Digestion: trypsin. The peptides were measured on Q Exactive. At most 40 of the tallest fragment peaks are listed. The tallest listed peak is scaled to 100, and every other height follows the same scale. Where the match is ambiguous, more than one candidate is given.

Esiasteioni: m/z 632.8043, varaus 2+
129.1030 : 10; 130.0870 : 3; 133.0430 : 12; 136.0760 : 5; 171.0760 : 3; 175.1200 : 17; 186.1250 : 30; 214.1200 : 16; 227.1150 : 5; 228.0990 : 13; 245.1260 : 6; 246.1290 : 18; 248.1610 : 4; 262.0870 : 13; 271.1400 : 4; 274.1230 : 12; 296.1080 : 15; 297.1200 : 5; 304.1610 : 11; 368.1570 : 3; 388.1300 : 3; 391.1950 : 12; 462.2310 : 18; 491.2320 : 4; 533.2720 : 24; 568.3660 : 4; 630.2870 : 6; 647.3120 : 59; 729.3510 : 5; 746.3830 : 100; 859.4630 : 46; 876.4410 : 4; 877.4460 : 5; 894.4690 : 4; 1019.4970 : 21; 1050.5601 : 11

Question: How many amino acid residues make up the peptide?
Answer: Its length is 12 residues.

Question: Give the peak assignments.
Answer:
175.1200,y1
304.1610,y2
391.1950,y3
462.2310,y4
533.2720,y5
647.3120,y6
746.3830,y7
859.4630,y8
1019.4970,y9
630.2870,y6-NH3
729.3510,y7-NH3
228.0990,b3-H2O
388.1300,b4-H2O
186.1250,internal VN-CO
214.1200,internal VN
246.1290,internal C(cam)I-CO
262.0870,internal TC(cam)
274.1230,internal C(cam)I
133.0430,immonium C(cam)

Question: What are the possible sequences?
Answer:
* GSTC(cam)IVNAASER 99%